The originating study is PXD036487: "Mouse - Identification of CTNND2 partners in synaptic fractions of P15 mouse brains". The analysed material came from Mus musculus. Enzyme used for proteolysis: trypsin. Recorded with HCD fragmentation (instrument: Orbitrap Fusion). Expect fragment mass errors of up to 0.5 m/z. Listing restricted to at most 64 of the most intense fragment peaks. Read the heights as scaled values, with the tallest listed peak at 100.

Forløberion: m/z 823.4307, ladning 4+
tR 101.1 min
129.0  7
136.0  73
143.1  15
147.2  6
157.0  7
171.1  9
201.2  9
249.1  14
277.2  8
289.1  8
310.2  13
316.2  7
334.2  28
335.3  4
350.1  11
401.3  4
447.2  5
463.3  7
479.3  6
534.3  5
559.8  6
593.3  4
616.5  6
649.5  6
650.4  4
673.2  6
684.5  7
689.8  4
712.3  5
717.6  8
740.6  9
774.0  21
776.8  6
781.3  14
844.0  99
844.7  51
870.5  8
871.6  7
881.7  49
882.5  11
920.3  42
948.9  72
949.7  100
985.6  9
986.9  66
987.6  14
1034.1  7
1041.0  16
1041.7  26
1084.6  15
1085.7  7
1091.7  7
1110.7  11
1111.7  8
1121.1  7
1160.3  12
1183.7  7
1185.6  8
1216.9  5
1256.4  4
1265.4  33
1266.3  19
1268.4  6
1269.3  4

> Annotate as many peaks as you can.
{"y1": 147.2, "y2": 310.2, "y9": 1185.6, "y9++": 593.3, "y17++": 1034.1, "y19++": 1160.3, "y19+++": 774.0, "y20++": 1216.9, "y21++": 1265.4, "y21+++": 844.0, "y22+++": 881.7, "y23+++": 920.3, "y24+++": 948.9, "y25+++": 986.9, "y26+++": 1041.0, "b2": 171.1, "b3": 334.2, "b4": 447.2, "b5": 534.3, "y1-H2O": 129.0, "b3-H2O": 316.2, "a2": 143.1, "Y immonium": 136.0}

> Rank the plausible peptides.
GLYLSDIPLHDATRDLVLLGEQFREEYK
Posterior probability: 99%